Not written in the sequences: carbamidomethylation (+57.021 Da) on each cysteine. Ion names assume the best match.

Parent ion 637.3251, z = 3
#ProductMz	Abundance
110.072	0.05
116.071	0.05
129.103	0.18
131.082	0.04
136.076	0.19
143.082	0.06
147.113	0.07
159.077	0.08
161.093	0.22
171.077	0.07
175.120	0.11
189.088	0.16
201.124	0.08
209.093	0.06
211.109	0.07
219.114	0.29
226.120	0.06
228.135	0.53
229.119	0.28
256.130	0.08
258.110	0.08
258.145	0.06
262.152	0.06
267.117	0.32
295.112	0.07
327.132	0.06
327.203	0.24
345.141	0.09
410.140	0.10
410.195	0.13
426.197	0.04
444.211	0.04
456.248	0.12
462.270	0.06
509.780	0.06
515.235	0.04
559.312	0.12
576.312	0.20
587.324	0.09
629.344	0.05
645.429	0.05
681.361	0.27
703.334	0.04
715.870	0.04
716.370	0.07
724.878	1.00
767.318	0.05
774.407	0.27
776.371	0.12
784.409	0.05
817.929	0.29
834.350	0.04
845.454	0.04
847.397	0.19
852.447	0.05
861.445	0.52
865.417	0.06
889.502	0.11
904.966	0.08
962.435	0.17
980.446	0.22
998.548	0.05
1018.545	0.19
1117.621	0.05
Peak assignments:
- y14++, 724.878
- GGL internal, 228.135
- y17++, 861.445
- y16++, 817.929
- y15++, 774.407
- y13++, 681.361
- a2, 161.093
- b2, 189.088
- b4-H2O, 345.141
- y11++, 587.324
- y18++, 904.966
- b3-H2O, 258.110
- b2-H2O, 171.077
- y14-NH3++, 716.370
- y17-H2O++, 852.447
- y7-NH3, 784.409
- y9-NH3, 998.548
- y14-H2O++, 715.870
- b5-H2O, 444.211
Rank 1: TSSSVSSTSATINGGLRRE
Conf.: probable
Chemical formula: C75H132N26O32; Theoretical neutral mass: 1908.9501 Da; Error: +1.8 ppm; Source protein: Villin-like protein (VILL, O15195); Protein positions: 781-799; Species: Homo sapiens

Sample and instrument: The sample was prepared from Homo sapiens. For these spectra the fragmentation method was HCD.